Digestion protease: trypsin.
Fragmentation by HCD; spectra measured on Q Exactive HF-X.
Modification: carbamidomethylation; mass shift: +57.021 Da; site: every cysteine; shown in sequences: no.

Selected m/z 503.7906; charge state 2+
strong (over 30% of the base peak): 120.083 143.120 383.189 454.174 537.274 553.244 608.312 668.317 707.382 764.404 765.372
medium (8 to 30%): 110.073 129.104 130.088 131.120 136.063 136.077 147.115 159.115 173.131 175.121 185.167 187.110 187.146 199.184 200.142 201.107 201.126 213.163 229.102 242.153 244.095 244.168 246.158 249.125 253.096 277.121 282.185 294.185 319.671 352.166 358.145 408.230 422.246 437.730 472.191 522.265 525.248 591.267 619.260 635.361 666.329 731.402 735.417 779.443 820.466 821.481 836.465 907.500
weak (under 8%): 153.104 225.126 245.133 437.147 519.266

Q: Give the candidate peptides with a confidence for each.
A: VSIVADQFK (confidence 99%)

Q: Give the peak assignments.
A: y1 at 147.12; y2 at 294.19; y3 at 422.25; y4 at 537.27; y5 at 608.31; y6 at 707.38; y7 at 820.47; y8 at 907.50; b2 at 187.11; y1-H2O at 129.10; y1-NH3 at 130.09; y4-H2O at 519.27; b3-H2O at 282.19; a2 at 159.12; imm. F at 120.08

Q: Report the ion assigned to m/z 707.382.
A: The ion y6 gives the peak at m/z 707.382; it corresponds to the last 6 residues (VADQFK), charge 1+.